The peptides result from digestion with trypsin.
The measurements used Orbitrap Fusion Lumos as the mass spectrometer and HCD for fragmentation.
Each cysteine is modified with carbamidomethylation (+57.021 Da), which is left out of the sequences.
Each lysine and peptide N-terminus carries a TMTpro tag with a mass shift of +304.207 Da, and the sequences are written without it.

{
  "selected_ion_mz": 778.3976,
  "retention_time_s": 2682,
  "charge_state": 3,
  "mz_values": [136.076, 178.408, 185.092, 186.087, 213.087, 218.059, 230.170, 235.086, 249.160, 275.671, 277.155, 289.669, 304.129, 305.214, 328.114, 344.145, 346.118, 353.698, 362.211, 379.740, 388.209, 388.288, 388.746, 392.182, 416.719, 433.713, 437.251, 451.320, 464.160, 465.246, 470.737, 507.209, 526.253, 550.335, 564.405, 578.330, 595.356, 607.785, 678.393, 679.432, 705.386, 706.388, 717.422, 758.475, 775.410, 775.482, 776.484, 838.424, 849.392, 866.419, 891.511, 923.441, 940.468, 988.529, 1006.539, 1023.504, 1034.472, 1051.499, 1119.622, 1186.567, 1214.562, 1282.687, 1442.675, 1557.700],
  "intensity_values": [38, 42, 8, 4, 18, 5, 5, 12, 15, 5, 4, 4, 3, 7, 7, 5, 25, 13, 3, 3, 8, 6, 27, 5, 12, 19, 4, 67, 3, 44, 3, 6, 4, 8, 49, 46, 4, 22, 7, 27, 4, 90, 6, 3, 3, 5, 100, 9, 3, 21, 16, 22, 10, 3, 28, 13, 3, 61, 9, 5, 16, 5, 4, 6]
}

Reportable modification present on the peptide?
No modification to report.

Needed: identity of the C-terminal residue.
That is lysine (K).

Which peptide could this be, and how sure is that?
1) CIQCGQYLDDPDLK: 0.99

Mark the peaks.
y(4) = 776.484, b(3) = 706.388, y(1) = 451.320, b(6) = 1051.499, y(2) = 564.405, b(2) = 578.330, b(1) = 465.246, imm. Y = 136.076, y(6) = 1006.539, y(3) = 679.432, y(4) 2+ = 388.746, int QCG = 346.118, b(5) = 923.441, b(4) = 866.419, int DP = 213.087, b(7) = 1214.562, y(5) = 891.511, int YL-CO = 249.160, a(6) = 1023.504, y(7) = 1119.622, a(4) = 838.424, int DP-CO = 185.092, a(2) = 550.335, cleaved tag = 305.214, a(3) = 678.393, int DDP = 328.114, b(10) = 1557.700, int YLDD = 507.209, a(7) = 1186.567, int YLD = 392.182, int LDD = 344.145, int CG = 218.059, y(8) = 1282.687, int YL = 277.155, int GQ = 186.087, b(9) = 1442.675, a(1) = 437.251, y(4)-H2O = 758.475, b(6)-NH3 = 1034.472, b(4)-NH3 = 849.392, y(6)-H2O = 988.529, y(4)-H2O 2+ = 379.740

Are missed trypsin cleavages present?
Zero missed sites.

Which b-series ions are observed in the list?
b1, b2, b3, b4, b5, b6, b7, b9 and b10.